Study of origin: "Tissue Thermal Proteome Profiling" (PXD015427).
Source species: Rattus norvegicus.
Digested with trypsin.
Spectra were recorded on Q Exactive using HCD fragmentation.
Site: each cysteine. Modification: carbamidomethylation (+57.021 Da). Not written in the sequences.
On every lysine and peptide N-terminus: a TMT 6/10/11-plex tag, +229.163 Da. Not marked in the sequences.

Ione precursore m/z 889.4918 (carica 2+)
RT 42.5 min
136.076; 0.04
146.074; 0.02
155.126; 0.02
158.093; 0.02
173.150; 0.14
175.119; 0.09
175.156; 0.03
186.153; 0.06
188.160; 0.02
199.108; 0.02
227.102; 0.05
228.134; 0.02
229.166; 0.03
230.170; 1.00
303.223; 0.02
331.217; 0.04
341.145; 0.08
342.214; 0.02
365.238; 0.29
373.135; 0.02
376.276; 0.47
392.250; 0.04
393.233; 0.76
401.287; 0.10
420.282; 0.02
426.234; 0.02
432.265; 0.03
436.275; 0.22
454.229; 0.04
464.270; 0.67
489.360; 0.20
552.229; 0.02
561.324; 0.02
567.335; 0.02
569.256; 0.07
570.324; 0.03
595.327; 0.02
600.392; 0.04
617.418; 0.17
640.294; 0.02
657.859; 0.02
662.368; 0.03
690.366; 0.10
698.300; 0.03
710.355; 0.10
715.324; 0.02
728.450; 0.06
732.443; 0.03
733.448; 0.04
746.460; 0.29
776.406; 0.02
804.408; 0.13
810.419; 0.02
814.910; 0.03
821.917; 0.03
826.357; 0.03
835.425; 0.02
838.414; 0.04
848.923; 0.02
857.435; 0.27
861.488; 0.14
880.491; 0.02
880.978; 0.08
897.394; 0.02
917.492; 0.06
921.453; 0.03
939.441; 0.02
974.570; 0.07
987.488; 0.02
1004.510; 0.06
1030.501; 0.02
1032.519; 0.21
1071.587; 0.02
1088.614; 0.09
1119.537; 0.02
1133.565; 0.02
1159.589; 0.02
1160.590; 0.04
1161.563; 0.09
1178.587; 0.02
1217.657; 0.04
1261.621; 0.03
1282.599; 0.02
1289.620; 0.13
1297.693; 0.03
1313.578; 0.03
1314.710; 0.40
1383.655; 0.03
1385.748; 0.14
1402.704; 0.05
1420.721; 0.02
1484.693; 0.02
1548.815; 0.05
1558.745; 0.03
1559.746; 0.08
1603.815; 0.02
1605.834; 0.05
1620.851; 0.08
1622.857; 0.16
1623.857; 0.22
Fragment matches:
mz,ion
376.28,y1
489.36,y2
617.42,y3
746.46,y4
861.49,y5
974.57,y6
1088.61,y7
1217.66,y8
1314.71,y9
657.86,y9^2+
1385.75,y10
393.23,b1
464.27,b2
561.32,b3
690.37,b4
804.41,b5
917.49,b6
1032.52,b7
1161.56,b8
1289.62,b9
1402.70,b10
600.39,y3-NH3
728.45,y4-H2O
1071.59,y7-NH3
1297.69,y9-NH3
365.24,a1
436.28,a2
662.37,a4
1133.57,a8
1261.62,a9
880.49,prec-H2O^2+
880.98,prec-NH3^2+
199.11,int PE-CO
227.10,int PE
228.13,int NL
341.15,int PEN
373.14,int DEQ
454.23,int PENL
569.26,int PENLD
698.30,int PENLDE
136.08,immonium Y
230.17,intact tag
Peptide candidates:
1. YAPENLDEQIK: very high, 99%
Modified residues: only the fixed ones
Precursor error: +1.5 ppm
Cleavages seen: 10 of 10
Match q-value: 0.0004
Measured neutral mass: 1776.969 Da